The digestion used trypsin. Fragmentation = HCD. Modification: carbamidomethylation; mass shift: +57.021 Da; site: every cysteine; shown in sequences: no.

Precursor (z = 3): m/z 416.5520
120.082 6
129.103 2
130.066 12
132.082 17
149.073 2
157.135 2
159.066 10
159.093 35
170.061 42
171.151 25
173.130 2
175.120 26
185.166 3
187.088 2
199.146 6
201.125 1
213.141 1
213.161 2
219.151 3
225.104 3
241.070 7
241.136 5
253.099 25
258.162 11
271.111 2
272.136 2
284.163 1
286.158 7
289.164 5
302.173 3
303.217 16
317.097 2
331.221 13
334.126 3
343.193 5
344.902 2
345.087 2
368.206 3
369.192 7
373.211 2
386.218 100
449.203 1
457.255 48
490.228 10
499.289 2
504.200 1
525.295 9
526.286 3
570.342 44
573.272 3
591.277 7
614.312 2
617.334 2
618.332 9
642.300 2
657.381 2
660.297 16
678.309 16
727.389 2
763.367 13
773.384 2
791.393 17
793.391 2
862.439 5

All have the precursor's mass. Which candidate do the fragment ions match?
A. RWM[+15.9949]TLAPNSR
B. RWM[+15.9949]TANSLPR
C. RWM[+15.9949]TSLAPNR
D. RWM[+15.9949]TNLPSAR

Option: C; peptide: RWM[+15.9949]TSLAPNR. The b and y ion matches total 5 for A, 5 for B, 12 for C and 5 for D.

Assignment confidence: 99%
Labelled peaks:
imm. W: 159.09
internal SL-CO: 173.13
y1: 175.12
internal SL: 201.13
y2-NH3: 272.14
internal TSL-H2O: 284.16
y2: 289.16
internal TSL: 302.17
internal WM[+15.9949]: 334.13
b2: 343.19
y3-H2O: 368.21
y3-NH3: 369.19
internal TSLA: 373.21
y3: 386.22
y4: 457.26
b3: 490.23
y5: 570.34
b4-H2O: 573.27
b4: 591.28
b5-CH4SO: 614.31
y6: 657.38
b5-H2O: 660.30
b5: 678.31
b6-H2O: 773.38
b6: 791.39
b7: 862.44